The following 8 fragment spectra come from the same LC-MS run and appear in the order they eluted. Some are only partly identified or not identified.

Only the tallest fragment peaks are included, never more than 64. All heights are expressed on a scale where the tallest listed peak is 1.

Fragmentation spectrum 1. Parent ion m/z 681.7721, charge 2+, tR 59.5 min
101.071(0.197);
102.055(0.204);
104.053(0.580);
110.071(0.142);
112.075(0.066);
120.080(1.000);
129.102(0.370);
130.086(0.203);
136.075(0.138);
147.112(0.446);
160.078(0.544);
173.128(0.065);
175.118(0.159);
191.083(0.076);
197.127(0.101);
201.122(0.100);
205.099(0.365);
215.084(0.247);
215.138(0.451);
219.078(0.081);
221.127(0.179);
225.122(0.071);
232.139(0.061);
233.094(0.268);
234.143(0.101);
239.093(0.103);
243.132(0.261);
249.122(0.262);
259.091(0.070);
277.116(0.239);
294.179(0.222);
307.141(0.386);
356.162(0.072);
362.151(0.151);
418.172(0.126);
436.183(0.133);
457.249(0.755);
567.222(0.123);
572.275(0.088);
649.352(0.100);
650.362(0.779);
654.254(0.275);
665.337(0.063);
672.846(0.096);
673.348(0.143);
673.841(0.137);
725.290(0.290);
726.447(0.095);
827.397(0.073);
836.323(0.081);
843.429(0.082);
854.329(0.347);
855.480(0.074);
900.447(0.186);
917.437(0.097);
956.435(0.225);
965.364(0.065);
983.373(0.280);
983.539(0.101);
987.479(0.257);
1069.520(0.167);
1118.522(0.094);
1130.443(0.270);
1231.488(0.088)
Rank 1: MTFEEASMEC[Carbamidomethyl]K
Confidence: 99%
Could also be: none in contention
Calculated mass: 1361.5302 Da
Peak assignments:
101.071(0.197) ?;
102.055(0.204) imm(E);
104.053(0.580) imm(M);
110.071(0.142) ?;
112.075(0.066) ?;
120.080(1.000) imm(F);
129.102(0.370) y1-H2O;
130.086(0.203) y1-NH3;
136.075(0.138) ?;
147.112(0.446) y1;
160.078(0.544) ?;
173.128(0.065) ?;
175.118(0.159) ?;
191.083(0.076) SM-CO internal;
197.127(0.101) ?;
201.122(0.100) ?;
205.099(0.365) a2;
215.084(0.247) b2-H2O;
215.138(0.451) ?;
219.078(0.081) SM internal;
221.127(0.179) TF-CO internal;
225.122(0.071) ?;
232.139(0.061) ?;
233.094(0.268) b2;
234.143(0.101) ?;
239.093(0.103) ?;
243.132(0.261) ?;
249.122(0.262) TF internal;
259.091(0.070) EE internal;
277.116(0.239) FE internal;
294.179(0.222) ?;
307.141(0.386) y2;
356.162(0.072) ?;
362.151(0.151) b3-H2O;
418.172(0.126) y3-H2O;
436.183(0.133) y3;
457.249(0.755) ?;
567.222(0.123) y4;
572.275(0.088) ?;
649.352(0.100) ?;
650.362(0.779) ?;
654.254(0.275) y5;
665.337(0.063) ?;
672.846(0.096) ?;
673.348(0.143) ?;
673.841(0.137) ?;
725.290(0.290) y6;
726.447(0.095) ?;
827.397(0.073) ?;
836.323(0.081) y7-H2O;
843.429(0.082) ?;
854.329(0.347) y7;
855.480(0.074) ?;
900.447(0.186) ?;
917.437(0.097) ?;
956.435(0.225) ?;
965.364(0.065) y8-H2O;
983.373(0.280) y8;
983.539(0.101) ?;
987.479(0.257) ?;
1069.520(0.167) ?;
1118.522(0.094) ?;
1130.443(0.270) y9;
1231.488(0.088) y10

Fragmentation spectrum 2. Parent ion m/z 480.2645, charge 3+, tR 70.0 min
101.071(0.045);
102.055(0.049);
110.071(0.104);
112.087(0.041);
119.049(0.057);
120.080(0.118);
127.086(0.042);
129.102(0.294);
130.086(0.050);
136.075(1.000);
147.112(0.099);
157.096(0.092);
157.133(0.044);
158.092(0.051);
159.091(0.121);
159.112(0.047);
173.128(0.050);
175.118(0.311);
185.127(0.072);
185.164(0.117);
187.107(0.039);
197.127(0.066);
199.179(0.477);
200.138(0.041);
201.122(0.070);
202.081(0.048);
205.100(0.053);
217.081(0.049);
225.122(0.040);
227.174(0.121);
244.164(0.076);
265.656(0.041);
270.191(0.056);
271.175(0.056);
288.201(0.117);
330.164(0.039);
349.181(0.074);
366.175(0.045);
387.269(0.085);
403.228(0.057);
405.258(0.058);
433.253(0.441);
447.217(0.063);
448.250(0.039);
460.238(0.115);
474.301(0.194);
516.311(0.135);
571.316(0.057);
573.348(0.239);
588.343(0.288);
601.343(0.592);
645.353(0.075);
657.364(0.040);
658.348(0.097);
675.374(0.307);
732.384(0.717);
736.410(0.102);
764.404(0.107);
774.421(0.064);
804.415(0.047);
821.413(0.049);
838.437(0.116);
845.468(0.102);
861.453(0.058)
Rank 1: RIYPAYSNSVLR
Confidence: 99%
Could also be: none in contention
Calculated mass: 1437.7728 Da
Peak assignments:
101.071(0.045) ?;
102.055(0.049) ?;
110.071(0.104) ?;
112.087(0.041) imm(R-NH3);
119.049(0.057) ?;
120.080(0.118) ?;
127.086(0.042) b2-NH3^2;
129.102(0.294) ?;
130.086(0.050) ?;
136.075(1.000) imm(Y);
147.112(0.099) ?;
157.096(0.092) ?;
157.133(0.044) ?;
158.092(0.051) y1-NH3;
159.091(0.121) ?;
159.112(0.047) SV-CO internal;
173.128(0.050) ?;
175.118(0.311) y1;
185.127(0.072) ?;
185.164(0.117) ?;
187.107(0.039) SV internal;
197.127(0.066) ?;
199.179(0.477) ?;
200.138(0.041) ?;
201.122(0.070) ?;
202.081(0.048) SN internal;
205.100(0.053) ?;
217.081(0.049) ?;
225.122(0.040) ?;
227.174(0.121) ?;
244.164(0.076) ?;
265.656(0.041) b4^2;
270.191(0.056) b2;
271.175(0.056) y2-NH3;
288.201(0.117) y2;
330.164(0.039) ?;
349.181(0.074) ?;
366.175(0.045) ?;
387.269(0.085) y3;
403.228(0.057) ?;
405.258(0.058) a3;
433.253(0.441) b3;
447.217(0.063) ?;
448.250(0.039) ?;
460.238(0.115) ?;
474.301(0.194) y4;
516.311(0.135) ?;
571.316(0.057) y5-NH3;
573.348(0.239) a5;
588.343(0.288) y5;
601.343(0.592) b5;
645.353(0.075) ?;
657.364(0.040) y6-H2O;
658.348(0.097) y6-NH3;
675.374(0.307) y6;
732.384(0.717) ?;
736.410(0.102) a6;
764.404(0.107) b6;
774.421(0.064) ?;
804.415(0.047) ?;
821.413(0.049) y7-NH3;
838.437(0.116) y7;
845.468(0.102) ?;
861.453(0.058) ?

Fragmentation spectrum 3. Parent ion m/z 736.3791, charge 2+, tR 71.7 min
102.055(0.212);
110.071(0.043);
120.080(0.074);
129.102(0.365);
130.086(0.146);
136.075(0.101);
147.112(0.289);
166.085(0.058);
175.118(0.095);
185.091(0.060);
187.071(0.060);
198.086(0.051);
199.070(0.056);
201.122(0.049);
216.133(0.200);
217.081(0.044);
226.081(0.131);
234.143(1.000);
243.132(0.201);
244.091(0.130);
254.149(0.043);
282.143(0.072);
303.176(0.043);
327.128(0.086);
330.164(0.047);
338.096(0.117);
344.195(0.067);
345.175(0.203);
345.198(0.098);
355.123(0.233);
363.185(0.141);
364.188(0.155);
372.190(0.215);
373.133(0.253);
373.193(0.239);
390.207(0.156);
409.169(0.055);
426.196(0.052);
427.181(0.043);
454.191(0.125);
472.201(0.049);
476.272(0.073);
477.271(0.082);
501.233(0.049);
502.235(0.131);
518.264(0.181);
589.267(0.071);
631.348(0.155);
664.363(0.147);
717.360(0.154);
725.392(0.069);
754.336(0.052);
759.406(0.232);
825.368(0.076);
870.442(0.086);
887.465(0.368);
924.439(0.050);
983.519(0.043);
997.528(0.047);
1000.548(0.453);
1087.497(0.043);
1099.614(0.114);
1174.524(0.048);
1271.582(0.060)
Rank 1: ENEVLQQLQSQR
Confidence: 99%
Could also be: none in contention
Calculated mass: 1470.7427 Da
Peak assignments:
102.055(0.212) a1;
110.071(0.043) ?;
120.080(0.074) ?;
129.102(0.365) ?;
130.086(0.146) ?;
136.075(0.101) ?;
147.112(0.289) ?;
166.085(0.058) ?;
175.118(0.095) y1;
185.091(0.060) ?;
187.071(0.060) ?;
198.086(0.051) ?;
199.070(0.056) ?;
201.122(0.049) ?;
216.133(0.200) ?;
217.081(0.044) ?;
226.081(0.131) b2-H2O;
234.143(1.000) ?;
243.132(0.201) ?;
244.091(0.130) b2;
254.149(0.043) ?;
282.143(0.072) ?;
303.176(0.043) y2;
327.128(0.086) ?;
330.164(0.047) ?;
338.096(0.117) ?;
344.195(0.067) ?;
345.175(0.203) ?;
345.198(0.098) ?;
355.123(0.233) b3-H2O;
363.185(0.141) ?;
364.188(0.155) ?;
372.190(0.215) ?;
373.133(0.253) b3;
373.193(0.239) ?;
390.207(0.156) y3;
409.169(0.055) ?;
426.196(0.052) ?;
427.181(0.043) ?;
454.191(0.125) b4-H2O;
472.201(0.049) b4;
476.272(0.073) ?;
477.271(0.082) ?;
501.233(0.049) y4-NH3;
502.235(0.131) ?;
518.264(0.181) y4;
589.267(0.071) ?;
631.348(0.155) y5;
664.363(0.147) ?;
717.360(0.154) ?;
725.392(0.069) ?;
754.336(0.052) ?;
759.406(0.232) y6;
825.368(0.076) ?;
870.442(0.086) y7-NH3;
887.465(0.368) y7;
924.439(0.050) ?;
983.519(0.043) y8-NH3;
997.528(0.047) ?;
1000.548(0.453) y8;
1087.497(0.043) ?;
1099.614(0.114) y9;
1174.524(0.048) ?;
1271.582(0.060) ?
Likely interfering peptide: TTPSYVAFTDSER (2+), giving y6 at 754.336, y7 at 825.368, y8 at 924.439, y9 at 1087.497, y10 at 1174.524, y11 at 1271.582

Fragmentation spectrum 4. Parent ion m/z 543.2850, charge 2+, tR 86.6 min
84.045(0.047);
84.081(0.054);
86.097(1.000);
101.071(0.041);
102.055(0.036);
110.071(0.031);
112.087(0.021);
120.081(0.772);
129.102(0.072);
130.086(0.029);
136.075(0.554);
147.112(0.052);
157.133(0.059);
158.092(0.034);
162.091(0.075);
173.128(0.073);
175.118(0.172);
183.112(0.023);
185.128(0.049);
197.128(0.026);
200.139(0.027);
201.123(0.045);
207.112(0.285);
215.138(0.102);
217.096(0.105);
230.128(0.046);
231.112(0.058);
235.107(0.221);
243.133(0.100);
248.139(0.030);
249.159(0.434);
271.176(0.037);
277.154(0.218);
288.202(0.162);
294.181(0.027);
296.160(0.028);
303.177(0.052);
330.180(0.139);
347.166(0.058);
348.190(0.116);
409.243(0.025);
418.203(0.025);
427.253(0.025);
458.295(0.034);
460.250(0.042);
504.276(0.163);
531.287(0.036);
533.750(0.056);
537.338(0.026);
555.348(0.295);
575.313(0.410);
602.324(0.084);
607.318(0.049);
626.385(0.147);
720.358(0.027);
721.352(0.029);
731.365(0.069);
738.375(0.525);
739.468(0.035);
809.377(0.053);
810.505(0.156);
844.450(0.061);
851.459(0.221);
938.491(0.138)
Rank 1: IYAIGGGSYGK
Confidence: 85%
Could also be: none in contention
Calculated mass: 1084.5553 Da
Peak assignments:
84.045(0.047) ?;
84.081(0.054) imm(K-NH3);
86.097(1.000) imm(L/I);
101.071(0.041) ?;
102.055(0.036) ?;
110.071(0.031) ?;
112.087(0.021) ?;
120.081(0.772) ?;
129.102(0.072) y1-H2O;
130.086(0.029) y1-NH3;
136.075(0.554) imm(Y);
147.112(0.052) y1;
157.133(0.059) AI-CO internal;
158.092(0.034) ?;
162.091(0.075) ?;
173.128(0.073) ?;
175.118(0.172) ?;
183.112(0.023) ?;
185.128(0.049) AI internal;
197.128(0.026) ?;
200.139(0.027) ?;
201.123(0.045) ?;
207.112(0.285) YA-CO internal;
215.138(0.102) ?;
217.096(0.105) ?;
230.128(0.046) ?;
231.112(0.058) ?;
235.107(0.221) YA internal;
243.133(0.100) ?;
248.139(0.030) ?;
249.159(0.434) a2;
271.176(0.037) ?;
277.154(0.218) b2;
288.202(0.162) ?;
294.181(0.027) ?;
296.160(0.028) ?;
303.177(0.052) ?;
330.180(0.139) b3-H2O;
347.166(0.058) ?;
348.190(0.116) b3;
409.243(0.025) ?;
418.203(0.025) ?;
427.253(0.025) ?;
458.295(0.034) ?;
460.250(0.042) ?;
504.276(0.163) ?;
531.287(0.036) ?;
533.750(0.056) ?;
537.338(0.026) ?;
555.348(0.295) ?;
575.313(0.410) b6;
602.324(0.084) ?;
607.318(0.049) ?;
626.385(0.147) ?;
720.358(0.027) y8-H2O;
721.352(0.029) y8-NH3;
731.365(0.069) ?;
738.375(0.525) y8;
739.468(0.035) ?;
809.377(0.053) ?;
810.505(0.156) ?;
844.450(0.061) ?;
851.459(0.221) ?;
938.491(0.138) ?
Likely interfering peptide: QFSDFLGDR (2+), giving y1 at 175.118, y3 at 347.166, y4 at 460.250, y5 at 607.318, y7 at 809.377

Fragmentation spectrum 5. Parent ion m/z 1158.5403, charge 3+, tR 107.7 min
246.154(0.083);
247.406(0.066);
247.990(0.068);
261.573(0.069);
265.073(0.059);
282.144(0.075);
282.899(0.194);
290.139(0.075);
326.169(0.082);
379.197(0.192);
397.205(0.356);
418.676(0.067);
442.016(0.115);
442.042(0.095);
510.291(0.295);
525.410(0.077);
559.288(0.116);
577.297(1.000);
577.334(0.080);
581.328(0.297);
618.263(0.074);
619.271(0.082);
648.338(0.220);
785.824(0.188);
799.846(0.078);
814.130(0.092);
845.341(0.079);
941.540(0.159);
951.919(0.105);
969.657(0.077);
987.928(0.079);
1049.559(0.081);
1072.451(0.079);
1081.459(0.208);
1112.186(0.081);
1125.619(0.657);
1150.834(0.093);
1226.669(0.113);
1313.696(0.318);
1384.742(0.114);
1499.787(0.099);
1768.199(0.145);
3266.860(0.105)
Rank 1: EGGELNGGGDRGQDTATMAASNASTPSPSADLLGIR
Confidence: 60%
Could also be: none in contention
Peak assignments:
246.154(0.083) ?;
247.406(0.066) ?;
247.990(0.068) ?;
261.573(0.069) ?;
265.073(0.059) ?;
282.144(0.075) PSP internal;
282.899(0.194) ?;
290.139(0.075) ?;
326.169(0.082) ?;
379.197(0.192) ?;
397.205(0.356) ?;
418.676(0.067) ?;
442.016(0.115) ?;
442.042(0.095) ?;
510.291(0.295) ?;
525.410(0.077) ?;
559.288(0.116) ?;
577.297(1.000) ?;
577.334(0.080) ?;
581.328(0.297) ?;
618.263(0.074) ?;
619.271(0.082) ?;
648.338(0.220) ?;
785.824(0.188) ?;
799.846(0.078) b17-NH3^2;
814.130(0.092) ?;
845.341(0.079) ?;
941.540(0.159) y9;
951.919(0.105) ?;
969.657(0.077) ?;
987.928(0.079) ?;
1049.559(0.081) ?;
1072.451(0.079) b23-NH3^2;
1081.459(0.208) b12-H2O;
1112.186(0.081) ?;
1125.619(0.657) y11;
1150.834(0.093) ?;
1226.669(0.113) y12;
1313.696(0.318) y13;
1384.742(0.114) y14;
1499.787(0.099) ?;
1768.199(0.145) ?;
3266.860(0.105) ?

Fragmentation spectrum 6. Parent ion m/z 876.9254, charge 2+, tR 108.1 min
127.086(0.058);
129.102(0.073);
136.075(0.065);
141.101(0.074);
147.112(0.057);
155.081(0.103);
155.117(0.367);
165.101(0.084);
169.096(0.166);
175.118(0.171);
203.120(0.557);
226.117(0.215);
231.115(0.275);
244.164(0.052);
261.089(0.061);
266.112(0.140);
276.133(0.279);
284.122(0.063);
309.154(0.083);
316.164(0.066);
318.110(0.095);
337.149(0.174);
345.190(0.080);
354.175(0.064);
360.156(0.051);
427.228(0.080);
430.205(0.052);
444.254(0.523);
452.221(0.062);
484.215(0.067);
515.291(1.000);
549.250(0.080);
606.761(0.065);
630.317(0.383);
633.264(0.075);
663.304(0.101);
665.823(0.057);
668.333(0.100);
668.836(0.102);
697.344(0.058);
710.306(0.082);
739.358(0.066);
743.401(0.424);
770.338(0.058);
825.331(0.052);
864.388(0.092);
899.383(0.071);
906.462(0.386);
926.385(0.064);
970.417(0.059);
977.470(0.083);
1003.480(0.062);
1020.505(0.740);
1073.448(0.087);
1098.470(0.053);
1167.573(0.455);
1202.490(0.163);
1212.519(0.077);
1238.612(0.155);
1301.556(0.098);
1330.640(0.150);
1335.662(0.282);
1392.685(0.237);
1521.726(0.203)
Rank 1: VMEGPAFNYLDAPATR with an M+1 precursor
Confidence: 90%
Could also be: none in contention
Calculated mass: 1750.8349 Da
Peak assignments:
127.086(0.058) GP-CO internal;
129.102(0.073) ?;
136.075(0.065) imm(Y);
141.101(0.074) PA-CO internal;
147.112(0.057) ?;
155.081(0.103) GP internal;
155.117(0.367) ?;
165.101(0.084) ?;
169.096(0.166) PA internal;
175.118(0.171) y1;
203.120(0.557) a2;
226.117(0.215) GPA internal;
231.115(0.275) b2;
244.164(0.052) ?;
261.089(0.061) ME internal;
266.112(0.140) EGP-H2O internal;
276.133(0.279) ?;
284.122(0.063) EGP internal;
309.154(0.083) ?;
316.164(0.066) PAF internal;
318.110(0.095) MEG internal;
337.149(0.174) ?;
345.190(0.080) ?;
354.175(0.064) ?;
360.156(0.051) b3;
427.228(0.080) y4-NH3;
430.205(0.052) PAFN internal;
444.254(0.523) y4;
452.221(0.062) ?;
484.215(0.067) ?;
515.291(1.000) y5;
549.250(0.080) ?;
606.761(0.065) ?;
630.317(0.383) y6;
633.264(0.075) ?;
663.304(0.101) ?;
665.823(0.057) ?;
668.333(0.100) y12^2;
668.836(0.102) y12^2 iso1;
697.344(0.058) ?;
710.306(0.082) ?;
739.358(0.066) ?;
743.401(0.424) y7;
770.338(0.058) ?;
825.331(0.052) ?;
864.388(0.092) ?;
899.383(0.071) ?;
906.462(0.386) y8;
926.385(0.064) ?;
970.417(0.059) ?;
977.470(0.083) ?;
1003.480(0.062) y9-NH3;
1020.505(0.740) y9;
1073.448(0.087) ?;
1098.470(0.053) ?;
1167.573(0.455) y10;
1202.490(0.163) ?;
1212.519(0.077) ?;
1238.612(0.155) y11;
1301.556(0.098) ?;
1330.640(0.150) ?;
1335.662(0.282) y12;
1392.685(0.237) y13;
1521.726(0.203) y14

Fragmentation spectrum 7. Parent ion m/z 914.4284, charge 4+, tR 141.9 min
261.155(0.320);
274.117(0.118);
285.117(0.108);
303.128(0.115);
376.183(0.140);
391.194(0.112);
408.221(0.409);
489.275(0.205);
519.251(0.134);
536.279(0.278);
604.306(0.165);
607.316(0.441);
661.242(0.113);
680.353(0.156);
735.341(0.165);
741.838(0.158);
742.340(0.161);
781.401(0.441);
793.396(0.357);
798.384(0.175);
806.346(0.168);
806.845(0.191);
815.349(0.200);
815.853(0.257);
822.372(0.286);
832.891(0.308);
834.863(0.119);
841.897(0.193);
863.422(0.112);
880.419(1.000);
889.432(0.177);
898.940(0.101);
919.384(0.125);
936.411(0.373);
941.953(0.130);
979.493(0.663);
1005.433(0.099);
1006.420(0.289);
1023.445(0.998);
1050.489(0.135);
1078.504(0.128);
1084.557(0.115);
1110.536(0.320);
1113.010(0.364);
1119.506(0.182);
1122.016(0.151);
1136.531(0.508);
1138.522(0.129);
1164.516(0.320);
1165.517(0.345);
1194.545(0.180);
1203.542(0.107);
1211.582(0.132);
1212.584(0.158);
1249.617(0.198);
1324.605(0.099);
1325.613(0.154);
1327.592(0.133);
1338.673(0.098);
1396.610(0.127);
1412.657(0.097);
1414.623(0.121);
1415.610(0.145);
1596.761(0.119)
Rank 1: LIYNMHGHGDSVTGLSLSSEGSYLLSNSMDNTVR
Confidence: 90%
Could also be: none in contention
Calculated mass: 3653.7090 Da
Peak assignments:
261.155(0.320) ?;
274.117(0.118) ?;
285.117(0.108) ?;
303.128(0.115) ?;
376.183(0.140) ?;
391.194(0.112) IYN internal;
408.221(0.409) ?;
489.275(0.205) y4;
519.251(0.134) ?;
536.279(0.278) ?;
604.306(0.165) y5;
607.316(0.441) ?;
661.242(0.113) ?;
680.353(0.156) ?;
735.341(0.165) y6;
741.838(0.158) b14^2;
742.340(0.161) b14^2 iso1;
781.401(0.441) ?;
793.396(0.357) ?;
798.384(0.175) b15^2;
806.346(0.168) ?;
806.845(0.191) ?;
815.349(0.200) ?;
815.853(0.257) ?;
822.372(0.286) y7;
832.891(0.308) b16-H2O^2;
834.863(0.119) ?;
841.897(0.193) b16^2;
863.422(0.112) ?;
880.419(1.000) ?;
889.432(0.177) b17-H2O^2;
898.940(0.101) ?;
919.384(0.125) y8-NH3;
936.411(0.373) y8;
941.953(0.130) b18^2;
979.493(0.663) ?;
1005.433(0.099) y9-H2O;
1006.420(0.289) y9-NH3;
1023.445(0.998) y9;
1050.489(0.135) ?;
1078.504(0.128) b21^2;
1084.557(0.115) ?;
1110.536(0.320) ?;
1113.010(0.364) b22-H2O^2;
1119.506(0.182) y10-NH3;
1122.016(0.151) b22^2;
1136.531(0.508) y10;
1138.522(0.129) ?;
1164.516(0.320) ?;
1165.517(0.345) ?;
1194.545(0.180) b23-H2O^2;
1203.542(0.107) b23^2;
1211.582(0.132) ?;
1212.584(0.158) ?;
1249.617(0.198) y11;
1324.605(0.099) b12;
1325.613(0.154) ?;
1327.592(0.133) ?;
1338.673(0.098) ?;
1396.610(0.127) ?;
1412.657(0.097) ?;
1414.623(0.121) ?;
1415.610(0.145) ?;
1596.761(0.119) ?
Likely interfering peptide: IFDKPDFADDYSNTMVSWAQFNK (3+), giving y2 at 261.155, b3 at 376.183, y3 at 408.221, y4 at 536.279, y5 at 607.316, y6 at 793.396, b7 at 863.422, y8 at 979.493, y9 at 1110.536, b10 at 1164.516, y10 at 1211.582, y11 at 1325.613, y12 at 1412.657

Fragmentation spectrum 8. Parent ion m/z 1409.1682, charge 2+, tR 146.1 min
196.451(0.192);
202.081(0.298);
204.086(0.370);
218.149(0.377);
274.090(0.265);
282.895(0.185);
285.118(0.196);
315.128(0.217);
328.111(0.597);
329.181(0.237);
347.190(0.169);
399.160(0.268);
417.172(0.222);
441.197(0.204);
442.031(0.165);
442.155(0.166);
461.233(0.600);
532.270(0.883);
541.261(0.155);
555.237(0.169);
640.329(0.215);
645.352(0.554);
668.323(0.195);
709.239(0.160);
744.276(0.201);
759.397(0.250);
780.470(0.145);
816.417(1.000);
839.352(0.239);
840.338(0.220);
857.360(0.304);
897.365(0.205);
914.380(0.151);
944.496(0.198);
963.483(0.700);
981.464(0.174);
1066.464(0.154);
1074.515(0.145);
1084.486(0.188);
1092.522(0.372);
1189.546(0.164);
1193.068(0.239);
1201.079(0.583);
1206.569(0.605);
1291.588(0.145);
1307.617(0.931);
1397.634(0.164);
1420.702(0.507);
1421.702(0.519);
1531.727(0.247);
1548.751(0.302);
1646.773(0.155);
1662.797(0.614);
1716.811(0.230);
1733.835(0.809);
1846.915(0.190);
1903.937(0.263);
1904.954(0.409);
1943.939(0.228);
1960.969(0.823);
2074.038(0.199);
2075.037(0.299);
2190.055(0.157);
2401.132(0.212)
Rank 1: SNTNPDDLGGLANQLTNEFGNLANEAK
Confidence: 99%
Could also be: none in contention
Calculated mass: 2816.3213 Da
Peak assignments:
196.451(0.192) ?;
202.081(0.298) b2;
204.086(0.370) ?;
218.149(0.377) y2;
274.090(0.265) ?;
282.895(0.185) ?;
285.118(0.196) b3-H2O;
315.128(0.217) ANE internal;
328.111(0.597) PDD internal;
329.181(0.237) y3-H2O;
347.190(0.169) y3;
399.160(0.268) b4-H2O;
417.172(0.222) b4;
441.197(0.204) PDDL internal;
442.031(0.165) ?;
442.155(0.166) NPDD internal;
461.233(0.600) y4;
532.270(0.883) y5;
541.261(0.155) ?;
555.237(0.169) PDDLGG internal;
640.329(0.215) ?;
645.352(0.554) y6;
668.323(0.195) ?;
709.239(0.160) ?;
744.276(0.201) b7;
759.397(0.250) y7;
780.470(0.145) ?;
816.417(1.000) y8;
839.352(0.239) b8-H2O;
840.338(0.220) b8-NH3;
857.360(0.304) b8;
897.365(0.205) ?;
914.380(0.151) b9;
944.496(0.198) ?;
963.483(0.700) y9;
981.464(0.174) ?;
1066.464(0.154) b11-H2O;
1074.515(0.145) y10-H2O;
1084.486(0.188) b11;
1092.522(0.372) y10;
1189.546(0.164) y11-NH3;
1193.068(0.239) ?;
1201.079(0.583) y23^2;
1206.569(0.605) y11;
1291.588(0.145) ?;
1307.617(0.931) y12;
1397.634(0.164) b14;
1420.702(0.507) y13;
1421.702(0.519) y13 iso1;
1531.727(0.247) y14-NH3;
1548.751(0.302) y14;
1646.773(0.155) ?;
1662.797(0.614) y15;
1716.811(0.230) y16-NH3;
1733.835(0.809) y16;
1846.915(0.190) y17;
1903.937(0.263) y18;
1904.954(0.409) y18 iso1;
1943.939(0.228) y19-NH3;
1960.969(0.823) y19;
2074.038(0.199) y20;
2075.037(0.299) y20 iso1;
2190.055(0.157) ?;
2401.132(0.212) y23

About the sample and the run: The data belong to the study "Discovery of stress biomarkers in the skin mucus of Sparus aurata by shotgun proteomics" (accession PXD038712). organism=Sparus aurata. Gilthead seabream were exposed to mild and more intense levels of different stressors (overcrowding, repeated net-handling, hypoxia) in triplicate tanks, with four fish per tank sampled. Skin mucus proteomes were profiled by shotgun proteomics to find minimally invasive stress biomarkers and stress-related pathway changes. Sample conditions: material: skin mucus; treatment: hypoxia. The peptides result from digestion with trypsin. MS used: Q Exactive.